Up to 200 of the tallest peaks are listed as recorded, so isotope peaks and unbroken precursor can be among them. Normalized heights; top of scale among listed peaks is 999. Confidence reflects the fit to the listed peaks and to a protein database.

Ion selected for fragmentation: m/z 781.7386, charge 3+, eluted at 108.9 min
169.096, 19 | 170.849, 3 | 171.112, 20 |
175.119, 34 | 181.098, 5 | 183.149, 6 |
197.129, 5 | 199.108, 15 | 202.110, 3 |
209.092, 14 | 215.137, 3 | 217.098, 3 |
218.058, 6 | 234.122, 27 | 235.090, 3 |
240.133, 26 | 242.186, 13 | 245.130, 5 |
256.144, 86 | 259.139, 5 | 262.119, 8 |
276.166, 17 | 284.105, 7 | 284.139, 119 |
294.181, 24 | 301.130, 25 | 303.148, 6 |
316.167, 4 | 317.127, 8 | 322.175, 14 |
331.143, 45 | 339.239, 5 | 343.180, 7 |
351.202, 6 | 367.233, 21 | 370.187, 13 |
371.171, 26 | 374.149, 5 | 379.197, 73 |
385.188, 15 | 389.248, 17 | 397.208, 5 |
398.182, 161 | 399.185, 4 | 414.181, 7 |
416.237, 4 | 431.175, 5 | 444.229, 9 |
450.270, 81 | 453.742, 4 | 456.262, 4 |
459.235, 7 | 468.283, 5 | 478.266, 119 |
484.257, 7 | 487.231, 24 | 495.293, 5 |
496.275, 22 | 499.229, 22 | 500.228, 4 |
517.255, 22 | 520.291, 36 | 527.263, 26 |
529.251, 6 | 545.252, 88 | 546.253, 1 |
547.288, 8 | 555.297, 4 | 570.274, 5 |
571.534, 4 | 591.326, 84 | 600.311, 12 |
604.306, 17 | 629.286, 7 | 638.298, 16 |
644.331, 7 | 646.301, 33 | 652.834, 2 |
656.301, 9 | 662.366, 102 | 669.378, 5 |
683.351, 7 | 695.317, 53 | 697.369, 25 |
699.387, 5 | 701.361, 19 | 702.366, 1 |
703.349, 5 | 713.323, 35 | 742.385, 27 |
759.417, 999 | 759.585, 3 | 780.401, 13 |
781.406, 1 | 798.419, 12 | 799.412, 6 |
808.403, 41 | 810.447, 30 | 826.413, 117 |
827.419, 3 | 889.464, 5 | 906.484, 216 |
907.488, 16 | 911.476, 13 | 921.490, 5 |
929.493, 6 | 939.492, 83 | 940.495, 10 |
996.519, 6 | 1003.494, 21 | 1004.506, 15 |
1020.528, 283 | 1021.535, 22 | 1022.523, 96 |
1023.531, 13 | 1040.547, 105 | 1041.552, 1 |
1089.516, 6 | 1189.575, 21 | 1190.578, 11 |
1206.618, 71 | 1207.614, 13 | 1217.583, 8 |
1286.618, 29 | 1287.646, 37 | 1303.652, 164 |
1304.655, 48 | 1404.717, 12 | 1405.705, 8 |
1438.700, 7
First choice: EPIGVC(+57.02)GLITPWNFPAAMITR
Posterior probability: 99%
Calculated monoisotopic mass: 2342.1915 Da | Mass error: +1.0 ppm | Protein match: Succinate-semialdehyde dehydrogenase (SMACR_00212, A0A8S9A7Z7) | Measured neutral mass: 2342.194 Da | Stretches of unproven order: E1-G4
What each peak is:
759.417 → y7
1020.528 → y9
906.484 → y8
1303.652 → y11
398.182 → int(PWN)
478.266 → b5-H2O
284.139 → int(PW)
826.413 → b8
1040.547 → b10
662.366 → y6
1022.523 → b10-H2O
545.252 → int(PWNF)
256.144 → int(PW-CO)
591.326 → y5
939.492 → b9
379.197 → b4-H2O
1206.618 → y10
695.317 → b7-H2O
1304.655 → y11 iso1
331.143 → int(C(+57.02)GL)
808.403 → b8-H2O
520.291 → y4
713.323 → b7
175.119 → y1
1286.618 → y11-NH3
742.385 → y7-NH3
234.122 → int(NF-CO)
240.133 → int(PAA)
527.263 → int(PIGVC(+57.02))
301.130 → int(WN)
499.229 → int(TPWN)
496.275 → b5
1021.535 → y9 iso1
1003.494 → y9-NH3
1189.575 → y10-NH3
367.233 → int(PIGV)
171.112 → int(IG)
169.096 → int(PA)
276.166 → y2
389.248 → y3
907.488 → y8 iso1
638.298 → b6-H2O
385.188 → int(TPW)
199.108 → a2
322.175 → b3-H2O
209.092 → b2-H2O
1023.531 → b10-H2O iso1
1207.614 → y10 iso1
1404.717 → y12
798.419 → a8
1190.578 → y10-NH3 iso1
940.495 → b9 iso1
444.229 → int(C(+57.02)GLI)
656.301 → b6
262.119 → int(NF)
317.127 → int(GVC(+57.02))
484.257 → int(PAAMI)
218.058 → int(C(+57.02)G)
468.283 → a5
889.464 → y8-NH3
397.208 → b4
197.129 → int(IT-H2O)
921.490 → b9-H2O
245.130 → int(FP)
259.139 → y2-NH3
374.149 → int(GVC(+57.02)G)
316.167 → int(FPA)
453.742 → y8^2
399.185 → int(PWN) iso1
500.228 → int(TPWN) iso1
215.137 → int(IT)
827.419 → b8 iso1
1041.552 → b10 iso1
546.253 → int(PWNF) iso1

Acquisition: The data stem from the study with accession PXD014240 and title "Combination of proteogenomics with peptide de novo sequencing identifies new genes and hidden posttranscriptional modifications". The origin of the sample is Sordaria macrospora. Protease for the digest: trypsin.